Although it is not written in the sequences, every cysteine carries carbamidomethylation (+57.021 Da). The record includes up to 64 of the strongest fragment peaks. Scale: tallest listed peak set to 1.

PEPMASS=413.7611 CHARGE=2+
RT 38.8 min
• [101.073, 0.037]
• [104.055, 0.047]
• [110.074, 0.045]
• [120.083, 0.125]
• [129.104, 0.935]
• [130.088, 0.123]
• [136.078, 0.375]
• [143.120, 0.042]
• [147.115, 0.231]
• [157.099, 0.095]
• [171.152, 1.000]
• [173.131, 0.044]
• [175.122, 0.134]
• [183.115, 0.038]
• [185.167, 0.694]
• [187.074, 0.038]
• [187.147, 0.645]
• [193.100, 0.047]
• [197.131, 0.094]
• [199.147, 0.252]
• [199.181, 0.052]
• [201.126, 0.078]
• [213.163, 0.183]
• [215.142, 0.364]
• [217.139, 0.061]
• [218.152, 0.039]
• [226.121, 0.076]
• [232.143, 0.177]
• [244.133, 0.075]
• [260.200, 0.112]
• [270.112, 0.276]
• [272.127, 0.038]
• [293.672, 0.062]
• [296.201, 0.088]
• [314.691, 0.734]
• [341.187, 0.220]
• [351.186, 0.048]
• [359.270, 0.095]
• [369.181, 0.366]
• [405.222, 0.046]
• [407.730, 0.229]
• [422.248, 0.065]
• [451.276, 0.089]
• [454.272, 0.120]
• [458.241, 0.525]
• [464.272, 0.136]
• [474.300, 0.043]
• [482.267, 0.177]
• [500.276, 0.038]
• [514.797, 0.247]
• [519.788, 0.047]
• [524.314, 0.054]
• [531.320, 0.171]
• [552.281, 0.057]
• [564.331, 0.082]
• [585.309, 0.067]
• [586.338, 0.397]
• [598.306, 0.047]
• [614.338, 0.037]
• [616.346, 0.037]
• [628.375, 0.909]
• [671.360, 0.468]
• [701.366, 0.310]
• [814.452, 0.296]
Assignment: VVPGDVLK
Certainty: confident
Mods: none | Formula: C38H67N9O11 | Matched intensity: 43% | Residues whose order the peaks leave open: none
Matched peaks: 129.104 is y1-H2O, 130.088 is y1-NH3, 147.115 is y1, 171.152 is a2, 199.147 is b2, 260.200 is y2, 270.112 is int. PGD, 272.127 is int. GDV, 296.201 is b3, 314.691 is y6²⁺, 359.270 is y3, 369.181 is int. VPGD, 474.300 is y4, 482.267 is int. PGDVL, 531.320 is y5, 628.375 is y6

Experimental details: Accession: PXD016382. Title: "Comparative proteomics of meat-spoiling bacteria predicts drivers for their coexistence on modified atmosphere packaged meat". Sample conditions: material: bacterial cells; medium: meat simulation medium; time: exponential growth phase. Enzyme: trypsin. MS/MS on Q Exactive HF-X, fragmentation by HCD.